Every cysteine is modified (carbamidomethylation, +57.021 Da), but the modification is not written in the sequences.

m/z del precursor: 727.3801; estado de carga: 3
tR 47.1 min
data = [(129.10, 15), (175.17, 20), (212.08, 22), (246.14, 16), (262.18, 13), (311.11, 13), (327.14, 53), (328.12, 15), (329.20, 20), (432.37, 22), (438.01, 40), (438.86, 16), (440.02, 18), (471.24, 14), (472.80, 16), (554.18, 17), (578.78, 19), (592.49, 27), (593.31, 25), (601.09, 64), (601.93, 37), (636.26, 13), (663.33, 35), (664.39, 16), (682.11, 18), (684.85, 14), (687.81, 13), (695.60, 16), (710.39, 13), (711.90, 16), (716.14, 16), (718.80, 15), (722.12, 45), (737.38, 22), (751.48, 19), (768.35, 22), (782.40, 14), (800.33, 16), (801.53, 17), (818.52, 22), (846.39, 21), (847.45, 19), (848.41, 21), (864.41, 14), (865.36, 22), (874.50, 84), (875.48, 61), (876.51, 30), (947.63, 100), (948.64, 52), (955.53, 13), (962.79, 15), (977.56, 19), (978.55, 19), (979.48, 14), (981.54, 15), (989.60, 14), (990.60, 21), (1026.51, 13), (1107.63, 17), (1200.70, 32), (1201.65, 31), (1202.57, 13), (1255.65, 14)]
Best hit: KKGTYSFIVSNHQWLESR
Confidence: high
Other contenders: none
Modifications: none
Molecular formula: C99H150N28O28
Calculated mass: 2179.1174 Da
Mass error: +0.5 ppm
Intensity explained: 12%
Backbone bonds with an ion: 8 of 17
Precursor neutral mass: 2179.118 Da
Residues whose order the peaks leave open: G3-I8, S10-N11, Q13-E16
Peaks accounted for:
- b2^2+, 129.10
- y1, 175.17
- y2, 262.18
- y9^2+, 578.78
- b12^2+, 682.11
- y11^2+ or y17^3+, 684.85
- y6-18, 800.33
- y6, 818.52
- y7, 955.53
- y16^2+, 962.79
- y17^2+, 1026.51
- y10, 1255.65

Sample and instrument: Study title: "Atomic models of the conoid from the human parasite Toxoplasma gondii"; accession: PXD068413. The sample derives from Toxoplasma gondii. Isolated conoid preparation run on 12% Bis-Tris SDS-PAGE, lanes cut into three sections and pooled, in-gel trypsin digestion; 2 h gradient on C18 CSH nanocolumn, Orbitrap Eclipse OT-IT-HCD. Proteins were digested with trypsin. Acquisition was done on Orbitrap Eclipse. The fragment scans are low resolution (about ±0.5 m/z).